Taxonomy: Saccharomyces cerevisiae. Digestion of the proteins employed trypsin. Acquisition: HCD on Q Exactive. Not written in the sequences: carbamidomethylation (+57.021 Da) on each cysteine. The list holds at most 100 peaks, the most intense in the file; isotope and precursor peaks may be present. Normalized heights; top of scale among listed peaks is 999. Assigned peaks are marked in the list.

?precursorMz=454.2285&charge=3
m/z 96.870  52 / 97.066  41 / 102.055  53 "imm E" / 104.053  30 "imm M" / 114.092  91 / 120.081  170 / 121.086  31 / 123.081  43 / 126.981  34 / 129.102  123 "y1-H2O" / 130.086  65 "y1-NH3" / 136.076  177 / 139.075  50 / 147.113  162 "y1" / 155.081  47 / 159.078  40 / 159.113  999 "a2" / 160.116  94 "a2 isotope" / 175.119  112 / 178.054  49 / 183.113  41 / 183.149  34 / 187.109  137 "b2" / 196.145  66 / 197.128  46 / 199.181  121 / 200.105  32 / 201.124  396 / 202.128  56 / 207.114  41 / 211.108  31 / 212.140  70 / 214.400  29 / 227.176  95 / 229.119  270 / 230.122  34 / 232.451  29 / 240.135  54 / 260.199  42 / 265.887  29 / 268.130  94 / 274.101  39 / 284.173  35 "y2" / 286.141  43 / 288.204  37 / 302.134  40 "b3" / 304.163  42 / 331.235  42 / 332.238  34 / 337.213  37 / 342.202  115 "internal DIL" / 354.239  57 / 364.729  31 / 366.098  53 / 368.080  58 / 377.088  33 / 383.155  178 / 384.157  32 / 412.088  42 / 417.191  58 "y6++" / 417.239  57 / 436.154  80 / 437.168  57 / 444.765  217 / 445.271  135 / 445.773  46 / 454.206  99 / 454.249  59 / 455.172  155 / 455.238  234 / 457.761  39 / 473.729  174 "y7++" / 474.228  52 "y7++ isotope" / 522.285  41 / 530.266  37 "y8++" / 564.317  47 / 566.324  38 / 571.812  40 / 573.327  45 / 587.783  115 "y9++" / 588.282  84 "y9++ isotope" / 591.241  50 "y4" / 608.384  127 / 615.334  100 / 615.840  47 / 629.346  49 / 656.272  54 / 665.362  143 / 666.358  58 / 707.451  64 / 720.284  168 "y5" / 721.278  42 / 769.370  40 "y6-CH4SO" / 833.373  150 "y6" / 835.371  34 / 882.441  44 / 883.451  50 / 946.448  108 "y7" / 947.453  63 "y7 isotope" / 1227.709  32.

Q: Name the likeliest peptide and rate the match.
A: SVDILLEM(ox)CHK [almost certain, 99%]